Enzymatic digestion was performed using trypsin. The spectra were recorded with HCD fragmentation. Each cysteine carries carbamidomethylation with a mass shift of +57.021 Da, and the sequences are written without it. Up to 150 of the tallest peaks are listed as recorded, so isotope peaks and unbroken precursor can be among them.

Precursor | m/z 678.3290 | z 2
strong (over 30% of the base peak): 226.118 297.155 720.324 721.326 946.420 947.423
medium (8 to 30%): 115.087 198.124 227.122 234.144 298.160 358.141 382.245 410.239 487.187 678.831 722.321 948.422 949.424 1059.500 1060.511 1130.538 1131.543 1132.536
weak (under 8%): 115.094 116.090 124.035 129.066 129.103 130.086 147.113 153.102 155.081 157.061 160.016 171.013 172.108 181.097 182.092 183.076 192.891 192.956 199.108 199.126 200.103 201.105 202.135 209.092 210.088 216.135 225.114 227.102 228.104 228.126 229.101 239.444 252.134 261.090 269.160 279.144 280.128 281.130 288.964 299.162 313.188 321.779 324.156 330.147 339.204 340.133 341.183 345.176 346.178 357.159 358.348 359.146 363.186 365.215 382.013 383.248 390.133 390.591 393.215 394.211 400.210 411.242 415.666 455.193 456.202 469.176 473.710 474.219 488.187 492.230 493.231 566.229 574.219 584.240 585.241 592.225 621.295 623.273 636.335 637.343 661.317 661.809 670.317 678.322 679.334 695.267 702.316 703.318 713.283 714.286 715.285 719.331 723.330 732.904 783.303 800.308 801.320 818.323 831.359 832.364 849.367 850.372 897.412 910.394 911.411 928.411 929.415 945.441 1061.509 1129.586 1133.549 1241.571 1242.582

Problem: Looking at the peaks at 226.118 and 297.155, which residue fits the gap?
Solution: They sit 71.037 apart, and that matches alanine (A) (residue mass 71.037).

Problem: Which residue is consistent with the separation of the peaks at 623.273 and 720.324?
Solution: Here the gap is 97.051, a match for proline (P) with its residue mass of 97.053.

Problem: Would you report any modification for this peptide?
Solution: Yes. Modification list: deamidation on Q9.

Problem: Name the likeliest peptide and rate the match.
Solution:
  PQALPEPMQ(+0.98)ESK | confident

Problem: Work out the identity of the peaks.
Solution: [(297.155, "b3"), (946.420, "y8"), (947.423, "y8 13C"), (226.118, "b2"), (720.324, "y6"), (721.326, "y6 13C"), (298.160, "b3 13C"), (410.239, "b4"), (948.422, "y8 13C2"), (1131.543, "y10 13C"), (382.245, "a4"), (1130.538, "y10"), (198.124, "a2"), (487.187, "int. EPMQ(+0.98)"), (1059.500, "y9"), (227.122, "b2 13C"), (234.144, "y2"), (1060.511, "y9 13C"), (358.141, "int. EPM"), (949.424, "y8 13C3"), (313.188, "int. QAL"), (227.102, "int. PE"), (411.242, "b4 13C"), (702.316, "y6-H2O"), (474.219, "y4-H2O"), (584.240, "int. PEPMQ(+0.98)"), (383.248, "a4 13C"), (574.219, "int. PMQ(+0.98)ES"), (713.283, "int. PEPMQ(+0.98)E"), (492.230, "y4"), (345.176, "y3-H2O"), (363.186, "y3"), (714.286, "int. PEPMQ(+0.98)E 13C"), (928.411, "y8-H2O"), (129.103, "y1-H2O"), (1061.509, "y9 13C2"), (849.367, "y7"), (201.105, "int. PM-CO"), (200.103, "int. QA"), (229.101, "int. PM"), (199.108, "int. PE-CO"), (929.415, "y8-H2O 13C"), (147.113, "y1"), (488.187, "int. EPMQ(+0.98) 13C"), (493.231, "y4 13C"), (703.318, "y6-H2O 13C"), (1241.571, "y11-NH3"), (636.335, "b6"), (850.372, "y7 13C"), (130.086, "y1-NH3"), (279.144, "b3-H2O"), (1242.582, "y11-NH3 13C"), (585.241, "int. PEPMQ(+0.98) 13C"), (393.215, "b4-NH3"), (172.108, "int. QA-CO"), (359.146, "int. EPM 13C"), (199.126, "a2 13C"), (715.285, "int. PEPMQ(+0.98)E 13C2"), (623.273, "y5"), (280.128, "b3-NH3"), (299.162, "b3 13C2"), (216.135, "y2-H2O"), (621.295, "y11-NH3^2"), (455.193, "int. PEPM"), (269.160, "a3"), (473.710, "y8^2"), (637.343, "b6 13C"), (346.178, "y3-H2O 13C"), (261.090, "int. MQ(+0.98)"), (390.133, "int. MQ(+0.98)E"), (209.092, "b2-NH3"), (324.156, "int. PEP"), (831.359, "y7-H2O"), (340.133, "int. EPM-H2O"), (228.104, "int. PE 13C"), (228.126, "b2 13C2"), (281.130, "b3-NH3 13C")]

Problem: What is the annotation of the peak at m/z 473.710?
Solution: The peak at m/z 473.710 is the ion y8^2, which here means the last 8 residues (PEPMQESK), charge 2+.